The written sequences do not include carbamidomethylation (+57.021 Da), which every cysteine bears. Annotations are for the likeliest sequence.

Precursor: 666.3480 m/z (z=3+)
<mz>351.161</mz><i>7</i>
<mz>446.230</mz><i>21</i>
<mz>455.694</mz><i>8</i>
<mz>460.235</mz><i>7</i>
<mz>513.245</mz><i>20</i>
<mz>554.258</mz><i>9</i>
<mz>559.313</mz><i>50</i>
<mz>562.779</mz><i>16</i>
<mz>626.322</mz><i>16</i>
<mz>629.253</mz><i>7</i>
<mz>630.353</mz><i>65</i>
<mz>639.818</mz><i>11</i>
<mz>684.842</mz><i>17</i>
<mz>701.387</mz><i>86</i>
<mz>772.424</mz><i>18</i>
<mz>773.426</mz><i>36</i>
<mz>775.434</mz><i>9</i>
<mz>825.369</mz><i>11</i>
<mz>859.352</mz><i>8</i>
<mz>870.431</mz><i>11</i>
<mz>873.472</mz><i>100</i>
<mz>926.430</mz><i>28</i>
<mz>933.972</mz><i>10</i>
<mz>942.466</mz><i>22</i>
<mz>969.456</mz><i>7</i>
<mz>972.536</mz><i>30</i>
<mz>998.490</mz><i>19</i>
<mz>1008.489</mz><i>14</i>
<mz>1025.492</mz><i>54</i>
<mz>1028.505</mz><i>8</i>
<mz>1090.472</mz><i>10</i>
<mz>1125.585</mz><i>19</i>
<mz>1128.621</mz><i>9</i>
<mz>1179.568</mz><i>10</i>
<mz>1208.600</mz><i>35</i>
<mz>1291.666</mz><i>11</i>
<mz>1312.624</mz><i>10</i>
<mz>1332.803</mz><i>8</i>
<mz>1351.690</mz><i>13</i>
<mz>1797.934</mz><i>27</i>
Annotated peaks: 446.230 is y_4 | 559.313 is y_5 +I | 630.353 is y_6 +A | 701.387 is y_7 +A | 772.424 is y_8 +A | 873.472 is y_9 +T | 972.536 is y_10 +V | 1128.621 is y_12 +GV | 870.431 is y_18^2 | 942.466 is y_20^2 +SG | 460.235 is b_5 | 926.430 is b_10 | 1025.492 is b_11 +V | 513.245 is b_11^2 | 562.779 is b_12^2 +V | 933.972 is y_20-NH3^2 | 639.818 is b_14-H2O^2
Candidate peptides:
1. LSGTTGHSQGVVTAAAIAEAR: 99%
Modifications: none; Calculated mass: 1996.0338 Da; Precursor error: -5.8 ppm; Intensity explained: 64%; Backbone bonds with an ion: 12 of 20; Source protein: Fatty acid synthase subunit beta (PDIGIT_LOCUS13349, A0A9W4UNV6); Location: 275-295; Taxon: Periconia digitata; Measured neutral mass: 1996.022 Da

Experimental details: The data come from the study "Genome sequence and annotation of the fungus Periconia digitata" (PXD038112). The sample under study is from Periconia digitata. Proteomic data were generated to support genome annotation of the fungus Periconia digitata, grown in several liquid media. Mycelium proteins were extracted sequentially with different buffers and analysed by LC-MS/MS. Digested with trypsin. Source instrument: timsTOF Pro.